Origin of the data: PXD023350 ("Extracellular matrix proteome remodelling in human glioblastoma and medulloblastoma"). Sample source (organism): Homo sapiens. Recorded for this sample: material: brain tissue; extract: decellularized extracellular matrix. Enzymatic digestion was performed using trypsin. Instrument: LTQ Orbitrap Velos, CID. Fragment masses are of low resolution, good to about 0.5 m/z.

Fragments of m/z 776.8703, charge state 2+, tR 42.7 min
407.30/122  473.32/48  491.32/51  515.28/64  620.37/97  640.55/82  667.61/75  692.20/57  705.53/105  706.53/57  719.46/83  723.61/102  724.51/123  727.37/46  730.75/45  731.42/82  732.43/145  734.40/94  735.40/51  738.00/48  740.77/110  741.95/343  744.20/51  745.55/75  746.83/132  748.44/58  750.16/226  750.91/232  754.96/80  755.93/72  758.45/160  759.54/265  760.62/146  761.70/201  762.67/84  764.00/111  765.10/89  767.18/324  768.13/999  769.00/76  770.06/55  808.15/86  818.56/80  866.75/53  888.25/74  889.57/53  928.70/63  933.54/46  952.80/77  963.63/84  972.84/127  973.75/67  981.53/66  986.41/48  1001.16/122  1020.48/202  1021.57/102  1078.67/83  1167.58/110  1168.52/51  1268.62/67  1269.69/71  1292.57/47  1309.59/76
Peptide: [+57.0215]-LNTFGDEVFNDPK
Probability: 0.85
Chemical formula: C69H101N17O24
Calculated mass: 1551.7205 Da
Mass error: +3.5 ppm
Intensity explained: 31%
Bond coverage: 9 of 12
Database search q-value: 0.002
Protein match: Laminin subunit gamma-1 (LAMC1, P11047)
Organism: Homo sapiens
Measured neutral mass: 1551.726 Da
Residues whose order the peaks leave open: L1-N2, N10-D11, P12-K13
Fragment matches:
407.30/122(unknown)  473.32/48(y4)  491.32/51(unknown)  515.28/64(b4-H2O)  620.37/97(y5)  640.55/82(unknown)  667.61/75(unknown)  692.20/57(unknown)  705.53/105(b6)  706.53/57(b6 13C)  719.46/83(y6)  723.61/102(unknown)  724.51/123(unknown)  727.37/46(unknown)  730.75/45(unknown)  731.42/82(unknown)  732.43/145(unknown)  734.40/94(unknown)  735.40/51(unknown)  738.00/48(unknown)  740.77/110(unknown)  741.95/343(unknown)  744.20/51(unknown)  745.55/75(unknown)  746.83/132(unknown)  748.44/58(unknown)  750.16/226(unknown)  750.91/232(unknown)  754.96/80(unknown)  755.93/72(unknown)  758.45/160(unknown)  759.54/265(unknown)  760.62/146(unknown)  761.70/201(unknown)  762.67/84(unknown)  764.00/111(unknown)  765.10/89(unknown)  767.18/324(unknown)  768.13/999(prec-H2O^2)  769.00/76(unknown)  770.06/55(unknown)  808.15/86(unknown)  818.56/80(unknown)  866.75/53(unknown)  888.25/74(unknown)  889.57/53(unknown)  928.70/63(unknown)  933.54/46(b8)  952.80/77(unknown)  963.63/84(y8)  972.84/127(unknown)  973.75/67(unknown)  981.53/66(unknown)  986.41/48(unknown)  1001.16/122(unknown)  1020.48/202(y9)  1021.57/102(y9 13C)  1078.67/83(unknown)  1167.58/110(y10)  1168.52/51(y10 13C)  1268.62/67(y11)  1269.69/71(unknown)  1292.57/47(b11-NH3)  1309.59/76(b11)